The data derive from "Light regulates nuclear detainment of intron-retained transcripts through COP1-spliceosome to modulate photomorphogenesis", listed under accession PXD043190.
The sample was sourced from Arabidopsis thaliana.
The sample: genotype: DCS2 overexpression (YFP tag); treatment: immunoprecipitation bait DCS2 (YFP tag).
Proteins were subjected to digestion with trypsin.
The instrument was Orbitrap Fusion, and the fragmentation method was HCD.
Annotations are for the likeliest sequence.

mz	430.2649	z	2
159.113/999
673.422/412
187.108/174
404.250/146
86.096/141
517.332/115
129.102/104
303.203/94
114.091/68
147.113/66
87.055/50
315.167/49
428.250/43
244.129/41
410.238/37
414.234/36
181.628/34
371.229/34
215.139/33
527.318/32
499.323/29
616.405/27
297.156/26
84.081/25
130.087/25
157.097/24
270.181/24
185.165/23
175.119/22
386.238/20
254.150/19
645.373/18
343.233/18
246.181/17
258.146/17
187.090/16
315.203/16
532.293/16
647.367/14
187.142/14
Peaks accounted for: imm K-17 = 84.081 | imm L/I = 86.096 | y1-18 = 129.102 | y1-17 = 130.087 | y1 = 147.113 | int(VG) = 157.097 | a2 = 159.113 | b2 = 187.108 | int(IT-28) = 187.142 | int(IT) = 215.139 | b3 = 244.129 | y2 = 246.181 | int(TGV) = 258.146 | int(GVI) = 270.181 | y3 = 303.203 | int(GVIT) = 371.229 | y4-18 = 386.238 | y4 = 404.250 | y5-18 = 499.323 | y5 = 517.332 | y6 = 616.405 | y7 = 673.422
Peptide candidates:
- SVGVITGVK	0.99
Share of listed intensity explained: 83%
Cleavages seen: 7 of 8
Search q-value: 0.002
Measured neutral mass: 858.515 Da
Order taken from the database: S1-V2